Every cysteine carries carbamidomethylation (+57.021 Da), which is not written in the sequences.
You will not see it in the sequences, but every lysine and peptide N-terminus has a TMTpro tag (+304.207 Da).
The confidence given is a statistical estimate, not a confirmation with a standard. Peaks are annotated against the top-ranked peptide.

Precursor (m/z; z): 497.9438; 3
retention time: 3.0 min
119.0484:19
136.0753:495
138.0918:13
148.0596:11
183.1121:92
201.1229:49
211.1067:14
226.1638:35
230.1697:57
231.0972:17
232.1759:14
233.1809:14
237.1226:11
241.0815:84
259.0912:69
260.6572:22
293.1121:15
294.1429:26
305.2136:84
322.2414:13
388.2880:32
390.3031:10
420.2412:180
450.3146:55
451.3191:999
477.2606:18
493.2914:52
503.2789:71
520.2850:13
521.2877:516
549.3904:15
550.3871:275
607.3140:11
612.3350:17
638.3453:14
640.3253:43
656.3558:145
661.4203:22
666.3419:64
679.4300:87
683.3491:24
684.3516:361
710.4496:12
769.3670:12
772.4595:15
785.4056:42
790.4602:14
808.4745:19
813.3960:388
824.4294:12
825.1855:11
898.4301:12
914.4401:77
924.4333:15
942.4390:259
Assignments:
451.3191 → y1 +K
226.1638 → y1²⁺
550.3871 → y2 +V
679.4300 → y3 +E
808.4745 → y4 +E
420.2412 → b1 +D
521.2877 → b2 +T
684.3516 → b3 +Y
813.3960 → b4 +E
942.4390 → b5 +E
661.4203 → y3-H2O
790.4602 → y4-H2O
477.2606 → y5-H2O²⁺
503.2789 → b2-H2O
666.3419 → b3-H2O
924.4333 → b5-H2O
493.2914 → a2
656.3558 → a3
914.4401 → a5
231.0972 → internal EE-CO
241.0815 → internal EE-H2O
259.0912 → internal EE
293.1121 → internal YE
136.0753 → imm Y
305.2136 → cleaved tag
Top hit: DTYEEVK
Estimated confidence: high
PTMs: only the fixed ones
Chemical formula: C54[13C]14H108N10[15N]4O22
Monoisotopic mass: 1490.8114 Da
Explained intensity: 86%
Bonds covered: 6 of 6
Species: Homo sapiens
Precursor neutral mass: 1490.810 Da

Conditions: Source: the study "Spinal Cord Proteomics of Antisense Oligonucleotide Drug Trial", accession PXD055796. Origin (species): Homo sapiens. Recorded for this sample: run type: fraction series; material: spinal cord tissue; extract: high-pH reversed-phase peptide fraction; fraction: 43. The digesting enzyme was trypsin. Instrument: Orbitrap Astral, HCD.